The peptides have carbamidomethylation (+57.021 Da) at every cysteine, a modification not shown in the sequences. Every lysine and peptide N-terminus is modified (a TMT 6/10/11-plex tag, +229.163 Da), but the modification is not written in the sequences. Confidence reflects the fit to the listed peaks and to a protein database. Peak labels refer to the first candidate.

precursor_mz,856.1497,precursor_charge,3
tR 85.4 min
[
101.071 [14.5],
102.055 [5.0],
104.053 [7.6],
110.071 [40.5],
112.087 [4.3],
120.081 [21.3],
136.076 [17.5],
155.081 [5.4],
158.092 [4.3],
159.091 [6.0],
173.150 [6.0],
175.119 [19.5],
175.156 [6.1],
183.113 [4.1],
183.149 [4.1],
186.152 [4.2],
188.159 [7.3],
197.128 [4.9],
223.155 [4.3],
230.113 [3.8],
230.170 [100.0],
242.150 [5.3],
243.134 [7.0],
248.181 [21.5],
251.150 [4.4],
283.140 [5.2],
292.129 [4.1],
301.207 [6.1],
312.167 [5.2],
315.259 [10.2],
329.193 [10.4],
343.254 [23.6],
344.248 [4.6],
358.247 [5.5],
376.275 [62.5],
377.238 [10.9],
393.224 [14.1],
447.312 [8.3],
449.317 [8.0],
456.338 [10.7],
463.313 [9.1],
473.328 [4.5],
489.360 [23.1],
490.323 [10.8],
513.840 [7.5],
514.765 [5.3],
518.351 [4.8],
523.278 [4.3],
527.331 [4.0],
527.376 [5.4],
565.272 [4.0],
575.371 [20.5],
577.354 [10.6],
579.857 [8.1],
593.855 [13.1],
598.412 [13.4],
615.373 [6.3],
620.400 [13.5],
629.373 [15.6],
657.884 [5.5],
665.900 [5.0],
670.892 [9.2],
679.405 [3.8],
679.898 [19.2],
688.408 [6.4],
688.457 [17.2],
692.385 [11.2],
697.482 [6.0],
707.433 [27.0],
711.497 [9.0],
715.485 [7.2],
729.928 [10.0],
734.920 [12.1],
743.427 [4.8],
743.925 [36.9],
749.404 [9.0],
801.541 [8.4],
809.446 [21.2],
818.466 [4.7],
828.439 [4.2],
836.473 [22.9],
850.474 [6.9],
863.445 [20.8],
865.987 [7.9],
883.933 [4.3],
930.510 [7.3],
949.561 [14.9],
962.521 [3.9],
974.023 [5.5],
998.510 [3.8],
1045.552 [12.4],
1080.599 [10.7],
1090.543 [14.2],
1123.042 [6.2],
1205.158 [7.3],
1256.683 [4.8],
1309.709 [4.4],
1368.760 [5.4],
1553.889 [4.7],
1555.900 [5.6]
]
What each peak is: 376.275 -> y1 | 489.360 -> y2 | 620.400 -> y3 | 707.433 -> y4 | 836.473 -> y5 | 949.561 -> y6 | 1080.599 -> y7 | 1309.709 -> y9 | 301.207 -> b1 | 715.485 -> b3 | 358.247 -> b3++ | 463.313 -> b5++ | 513.840 -> b6++ | 593.855 -> b7++ | 629.373 -> b8++ | 679.898 -> b9++ | 743.925 -> b10++ | 809.446 -> b11++ | 865.987 -> b12++ | 930.510 -> b13++ | 974.023 -> b14++ | 818.466 -> y5-H2O | 697.482 -> b3-H2O | 670.892 -> b9-H2O++ | 734.920 -> b10-H2O++ | 850.474 -> p-NH3+++ | 101.071 -> immonium Q | 102.055 -> immonium E | 104.053 -> immonium M | 230.170 -> cleaved tag
Matches:
* AGKPITCATQMLESMIK (very strong, 99%)
Calculated mass: 2565.4301 Da; From protein: Pyruvate kinase (PKM, A0A669EHI4); Observed mass: 2565.427 Da

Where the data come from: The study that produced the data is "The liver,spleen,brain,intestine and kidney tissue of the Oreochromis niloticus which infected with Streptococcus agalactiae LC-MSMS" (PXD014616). The sample was taken from Oreochromis niloticus niloticus. Sample details: fraction: 10. Digest: trypsin. Instrument used: Q Exactive. Fragmentation used: HCD.